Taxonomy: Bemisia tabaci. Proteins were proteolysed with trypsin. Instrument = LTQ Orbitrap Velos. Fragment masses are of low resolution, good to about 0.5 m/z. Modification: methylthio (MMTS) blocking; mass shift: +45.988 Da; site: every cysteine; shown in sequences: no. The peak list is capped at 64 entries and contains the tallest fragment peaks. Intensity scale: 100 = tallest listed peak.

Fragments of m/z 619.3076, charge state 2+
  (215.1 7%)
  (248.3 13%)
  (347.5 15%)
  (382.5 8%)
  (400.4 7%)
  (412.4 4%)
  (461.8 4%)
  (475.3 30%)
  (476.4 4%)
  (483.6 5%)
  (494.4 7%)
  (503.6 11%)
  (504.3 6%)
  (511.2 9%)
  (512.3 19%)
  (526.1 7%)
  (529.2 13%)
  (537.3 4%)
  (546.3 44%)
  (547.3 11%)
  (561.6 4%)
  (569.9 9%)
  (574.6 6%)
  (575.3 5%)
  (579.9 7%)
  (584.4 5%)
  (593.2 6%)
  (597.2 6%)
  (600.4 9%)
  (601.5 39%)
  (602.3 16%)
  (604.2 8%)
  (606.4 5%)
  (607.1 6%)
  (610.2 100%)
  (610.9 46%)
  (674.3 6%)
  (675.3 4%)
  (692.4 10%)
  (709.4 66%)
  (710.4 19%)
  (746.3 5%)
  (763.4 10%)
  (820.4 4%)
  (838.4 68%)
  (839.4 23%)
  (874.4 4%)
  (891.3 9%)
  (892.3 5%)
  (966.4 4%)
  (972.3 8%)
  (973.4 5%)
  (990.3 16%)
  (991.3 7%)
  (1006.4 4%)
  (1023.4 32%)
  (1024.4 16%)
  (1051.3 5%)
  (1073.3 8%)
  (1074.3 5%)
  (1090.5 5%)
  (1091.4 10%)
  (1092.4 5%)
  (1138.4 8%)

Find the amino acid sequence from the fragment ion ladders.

The precursor has m/z 619.3076 and charge 2+, which gives a neutral mass of 1236.601 Da.

y ions: C-terminus first, starting mass water plus a proton (19.018):
y2 248.3: +229.3 = maybe D + N, or K/Q + T; order not shown
y4 475.3: +227.0 = maybe A + R, or K/Q + V, or L/I + N; order not shown
y5 546.3: +71.0 = A
y6 709.4: +163.1 = Y
y7 838.4: +129.0 = E
y8 966.4: +128.0 = K/Q
y9 1023.4: +57.0 = G
y10 1138.4: +115.0 = D
Whole peptide (MH+) minus the last y ion: 99.2 = V

The b-ion series, read from the N-terminus, with a start of 1.007 (one proton):
b2 215.1: +214.1 = maybe D + V, or L/I + T; order not shown
b(n) 529.2: +314.1 = maybe K/Q + W; order not shown
b(n) 763.4: +234.2 = maybe A + Y, or F + S, or H + P, or M(+15.99) + S; order not shown
b(n) 891.3: +127.9 = K/Q
b(n) 990.3: +99.0 = V
b(n) 1091.4: +101.1 = T
From the final b ion to the whole peptide (MH+ minus water): 128.2 = K/Q

It matches VDGQEYAQVTK, which is 1236.599 Da by calculation. The steps do not tell K from Q, so the letters chosen there are not shown by the ladders.

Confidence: very strong
Ion assignments: 215.1 (b2) | 248.3 (y2) | 475.3 (y4) | 476.4 (y4 M+1) | 511.2 (b5-H2O) | 512.3 (y9^2 or b5-NH3) | 529.2 (b5) | 546.3 (y5) | 547.3 (y5 M+1) | 569.9 (y10^2) | 610.2 (precursor-H2O^2) | 674.3 (b6-H2O) | 692.4 (b6 or y6-NH3) | 709.4 (y6) | 710.4 (y6 M+1) | 746.3 (b7-NH3) | 763.4 (b7) | 820.4 (y7-H2O) | 838.4 (y7) | 839.4 (y7 M+1) | 874.4 (b8-NH3) | 891.3 (b8) | 892.3 (b8 M+1) | 966.4 (y8) | 972.3 (b9-H2O) | 990.3 (b9) | 991.3 (b9 M+1) | 1006.4 (y9-NH3) | 1023.4 (y9) | 1024.4 (y9 M+1) | 1073.3 (b10-H2O) | 1091.4 (b10) | 1092.4 (b10 M+1) | 1138.4 (y10)